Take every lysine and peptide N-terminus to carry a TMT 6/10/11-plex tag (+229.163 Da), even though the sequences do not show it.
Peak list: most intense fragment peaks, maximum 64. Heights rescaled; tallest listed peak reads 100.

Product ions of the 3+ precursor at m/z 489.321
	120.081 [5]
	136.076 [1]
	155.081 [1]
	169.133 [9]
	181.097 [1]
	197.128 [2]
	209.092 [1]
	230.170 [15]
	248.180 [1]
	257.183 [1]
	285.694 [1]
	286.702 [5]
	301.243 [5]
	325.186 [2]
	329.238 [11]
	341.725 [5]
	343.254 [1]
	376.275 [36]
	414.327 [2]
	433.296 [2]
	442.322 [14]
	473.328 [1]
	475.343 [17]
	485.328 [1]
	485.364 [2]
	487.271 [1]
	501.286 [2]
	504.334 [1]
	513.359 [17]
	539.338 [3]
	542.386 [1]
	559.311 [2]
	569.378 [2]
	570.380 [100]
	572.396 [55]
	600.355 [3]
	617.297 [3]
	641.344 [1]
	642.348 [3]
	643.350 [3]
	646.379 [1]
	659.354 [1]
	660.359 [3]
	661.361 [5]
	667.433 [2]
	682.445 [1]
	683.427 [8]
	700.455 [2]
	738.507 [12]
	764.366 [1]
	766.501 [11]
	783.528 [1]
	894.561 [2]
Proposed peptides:
1) VLAGPVQPVK (99%)
Mods: only the fixed ones
Chemical formula: C63[13C]8H122N14[15N]2O16
Calculated monoisotopic mass: 1464.9434 Da
Bonds covered: 9 of 9
Neutral mass: 1464.941 Da
Stretches of unproven order: none
Labelled peaks: internal-GP = 155.081 | internal-PV-CO = 169.133 | internal-PV = 197.128 | intact tag = 230.170 | y3++ = 286.702 | a1 = 301.243 | internal-PVQ = 325.186 | b1 = 329.238 | y1 = 376.275 | a2 = 414.327 | b2 = 442.322 | y2 = 475.343 | a3 = 485.364 | b3 = 513.359 | a4 = 542.386 | b4 = 570.380 | y3 = 572.396 | b5 = 667.433 | y4-H2O = 682.445 | y4-NH3 = 683.427 | y4 = 700.455 | a6 = 738.507 | b6 = 766.501 | b7 = 894.561

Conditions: This sample is of Drosophila melanogaster origin. Sample details: run type: fraction series; strain: w1118; material: thorax (skeletal muscle), male; mixed conditions: age 1 week and 8 weeks; fraction: 8. Protein cleavage by trypsin. Precursors were fragmented using HCD; instrument: Orbitrap Fusion.